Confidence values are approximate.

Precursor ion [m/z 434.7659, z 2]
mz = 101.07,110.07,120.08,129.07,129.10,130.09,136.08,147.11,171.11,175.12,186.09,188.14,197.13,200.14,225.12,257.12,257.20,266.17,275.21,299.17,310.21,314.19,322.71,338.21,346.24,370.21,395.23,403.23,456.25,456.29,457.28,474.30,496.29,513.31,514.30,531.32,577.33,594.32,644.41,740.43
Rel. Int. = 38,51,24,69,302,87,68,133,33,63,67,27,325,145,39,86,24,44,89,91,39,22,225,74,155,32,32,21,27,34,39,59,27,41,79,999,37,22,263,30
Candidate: (-17.03)-QIIGQAKK
Estimated confidence: 99%
Modifications: cyclisation to pyroglutamate on the N-terminus | Formula: C39H69N11O11 | Theoretical neutral mass: 867.5178 Da | Share of listed intensity explained: 88% | Bonds covered: 6 of 7 | Protein's organism: Homo sapiens
Marked peaks:
147.11 y1
275.21 y2
346.24 y3
474.30 y4
531.32 y5
266.17 y5 2+
644.41 y6
322.71 y6 2+
225.12 b2
338.21 b3
395.23 b4
594.32 b6
129.10 y1-H2O
130.09 y1-NH3
257.20 y2-H2O
456.29 y4-H2O
457.28 y4-NH3
514.30 y5-NH3
314.19 y6-NH3 2+
197.13 a2
310.21 a3
171.11 IG internal
186.09 GQ internal
200.14 AK internal
257.12 GQA internal
299.17 IGQ internal
370.21 IGQA internal
101.07 imm. Q

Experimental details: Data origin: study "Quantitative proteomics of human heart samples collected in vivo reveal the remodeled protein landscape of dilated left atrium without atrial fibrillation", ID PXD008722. Taxonomy: Homo sapiens. The sample: material: right atrium biopsy; clinical group: mitral valve regurgitation; fraction: 12. Enzymatic digestion was performed using trypsin. Tandem mass spectra were obtained on Q Exactive by means of HCD fragmentation.